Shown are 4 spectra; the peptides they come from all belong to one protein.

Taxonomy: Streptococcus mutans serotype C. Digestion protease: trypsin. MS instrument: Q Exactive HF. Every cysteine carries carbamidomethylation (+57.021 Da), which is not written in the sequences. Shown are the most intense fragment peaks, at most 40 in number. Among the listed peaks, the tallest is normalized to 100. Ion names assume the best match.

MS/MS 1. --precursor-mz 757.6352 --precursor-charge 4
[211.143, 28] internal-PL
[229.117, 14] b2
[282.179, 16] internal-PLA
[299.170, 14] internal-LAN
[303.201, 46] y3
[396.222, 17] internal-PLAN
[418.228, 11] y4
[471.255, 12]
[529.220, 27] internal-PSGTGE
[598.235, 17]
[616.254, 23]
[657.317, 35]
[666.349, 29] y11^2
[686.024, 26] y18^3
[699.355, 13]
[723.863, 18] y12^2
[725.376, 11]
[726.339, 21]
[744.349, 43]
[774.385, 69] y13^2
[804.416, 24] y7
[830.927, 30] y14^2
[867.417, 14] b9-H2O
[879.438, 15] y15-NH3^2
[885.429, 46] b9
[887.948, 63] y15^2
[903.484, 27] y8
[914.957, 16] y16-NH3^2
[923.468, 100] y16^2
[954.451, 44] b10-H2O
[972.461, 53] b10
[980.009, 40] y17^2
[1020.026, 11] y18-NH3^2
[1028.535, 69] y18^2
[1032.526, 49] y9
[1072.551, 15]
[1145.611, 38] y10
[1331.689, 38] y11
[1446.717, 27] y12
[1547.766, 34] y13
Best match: DIKPSGTGESPLANLTDWLEVTREDGVK
Conf.: 0.99

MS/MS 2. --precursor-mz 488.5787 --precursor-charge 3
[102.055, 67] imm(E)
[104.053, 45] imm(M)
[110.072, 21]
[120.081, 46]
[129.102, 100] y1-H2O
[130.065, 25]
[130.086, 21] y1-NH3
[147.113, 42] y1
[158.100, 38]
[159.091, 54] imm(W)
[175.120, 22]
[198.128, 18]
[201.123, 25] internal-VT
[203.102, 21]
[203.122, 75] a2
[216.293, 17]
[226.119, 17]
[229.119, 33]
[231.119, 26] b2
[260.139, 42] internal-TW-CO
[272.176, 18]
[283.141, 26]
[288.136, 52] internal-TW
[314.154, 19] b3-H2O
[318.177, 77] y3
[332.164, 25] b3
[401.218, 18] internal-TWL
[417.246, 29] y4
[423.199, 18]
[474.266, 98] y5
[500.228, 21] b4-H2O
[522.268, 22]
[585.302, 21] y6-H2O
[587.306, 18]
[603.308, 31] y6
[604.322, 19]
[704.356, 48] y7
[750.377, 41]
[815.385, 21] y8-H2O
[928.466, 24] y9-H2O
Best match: MVTWLETEGVGNK
Conf.: 0.99

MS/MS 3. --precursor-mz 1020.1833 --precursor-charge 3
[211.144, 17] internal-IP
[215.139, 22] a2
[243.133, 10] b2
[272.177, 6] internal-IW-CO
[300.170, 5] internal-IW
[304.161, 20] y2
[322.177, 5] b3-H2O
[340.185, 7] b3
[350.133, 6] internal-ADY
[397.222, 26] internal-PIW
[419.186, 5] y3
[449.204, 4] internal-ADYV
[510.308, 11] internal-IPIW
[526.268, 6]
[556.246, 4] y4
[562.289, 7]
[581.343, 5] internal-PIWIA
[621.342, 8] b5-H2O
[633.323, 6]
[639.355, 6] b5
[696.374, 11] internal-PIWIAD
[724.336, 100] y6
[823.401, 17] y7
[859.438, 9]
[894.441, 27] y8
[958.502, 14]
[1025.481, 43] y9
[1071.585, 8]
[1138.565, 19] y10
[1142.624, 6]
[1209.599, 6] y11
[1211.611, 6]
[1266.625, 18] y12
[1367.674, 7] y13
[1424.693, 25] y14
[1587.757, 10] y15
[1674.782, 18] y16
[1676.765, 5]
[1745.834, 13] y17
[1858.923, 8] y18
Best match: EIPIWIADYVLASYGTGAIMAVPAHDER
Conf.: 0.99

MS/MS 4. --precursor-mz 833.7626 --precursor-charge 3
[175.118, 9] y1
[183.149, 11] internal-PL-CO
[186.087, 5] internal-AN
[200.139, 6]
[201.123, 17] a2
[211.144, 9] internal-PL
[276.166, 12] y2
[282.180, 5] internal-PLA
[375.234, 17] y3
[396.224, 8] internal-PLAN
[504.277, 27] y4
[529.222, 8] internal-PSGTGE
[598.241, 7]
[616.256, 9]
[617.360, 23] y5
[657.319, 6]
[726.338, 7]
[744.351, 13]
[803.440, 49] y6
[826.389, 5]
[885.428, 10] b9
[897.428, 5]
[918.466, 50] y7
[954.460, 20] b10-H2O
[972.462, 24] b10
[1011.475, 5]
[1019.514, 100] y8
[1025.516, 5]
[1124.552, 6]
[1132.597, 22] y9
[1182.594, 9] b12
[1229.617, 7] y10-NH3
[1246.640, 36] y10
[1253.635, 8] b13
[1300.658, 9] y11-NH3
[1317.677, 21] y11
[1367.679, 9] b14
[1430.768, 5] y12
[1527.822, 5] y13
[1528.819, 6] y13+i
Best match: DIKPSGTGESPLANLTDWLEVTR
Conf.: 0.99

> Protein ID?
Leucine--tRNA ligase (leuS, Q8DS85).

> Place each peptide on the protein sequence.
EIPIWIADYVLASYGTGAIMAVPAHDER (319-346), MVTWLETEGVGNK (396-408), DIKPSGTGESPLANLTDWLEVTR (456-478), DIKPSGTGESPLANLTDWLEVTREDGVK (456-483).

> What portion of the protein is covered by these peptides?
69 of 833 residues (8%).